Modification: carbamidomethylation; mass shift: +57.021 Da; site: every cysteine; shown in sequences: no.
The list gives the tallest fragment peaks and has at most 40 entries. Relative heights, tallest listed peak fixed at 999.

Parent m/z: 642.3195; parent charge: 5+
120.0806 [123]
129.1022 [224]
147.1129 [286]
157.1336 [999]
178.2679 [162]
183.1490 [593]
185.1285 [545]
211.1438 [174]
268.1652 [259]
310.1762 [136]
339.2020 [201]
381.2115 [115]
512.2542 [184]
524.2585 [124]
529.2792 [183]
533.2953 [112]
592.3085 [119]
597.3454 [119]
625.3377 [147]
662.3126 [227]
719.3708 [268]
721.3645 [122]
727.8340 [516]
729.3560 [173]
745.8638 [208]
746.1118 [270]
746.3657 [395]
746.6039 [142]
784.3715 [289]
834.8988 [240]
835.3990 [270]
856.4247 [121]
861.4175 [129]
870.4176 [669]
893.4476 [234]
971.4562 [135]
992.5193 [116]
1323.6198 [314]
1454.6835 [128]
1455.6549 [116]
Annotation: y1 +K (147.1129); y5 (533.2953); y7 +HW (856.4247); y8 +D (971.4562); y10++ +VI (592.3085); b2 +PI (211.1438); b3 +Q (339.2020); b6 +WGH (719.3708); b9++ +QEA (524.2585); b20+++ (746.3657); y1-H2O (129.1022); a2 (183.1490); imm(F) (120.0806)
Peptide: PIQWGHQEAPAKFNFASDVIDHWASVEK
Reliability: fairly confident
Mods: none
Error: +1.2 ppm
Backbone bonds with an ion: 9 of 27
From protein: Acyl-coenzyme A synthetase ACSM2, mitochondrial (Acsm2, Q8K0L3)
Location: 32-59
Observed mass: 3206.561 Da
Order not fixed by the main ion series: P1-I2, W4-H6, Q7-A9, P10-D18, V19-I20, H22-W23, A24-E27

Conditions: This sample is of Mus musculus origin. Cleavage enzyme: trypsin. The measurements used Orbitrap Fusion Lumos as the mass spectrometer and HCD for fragmentation.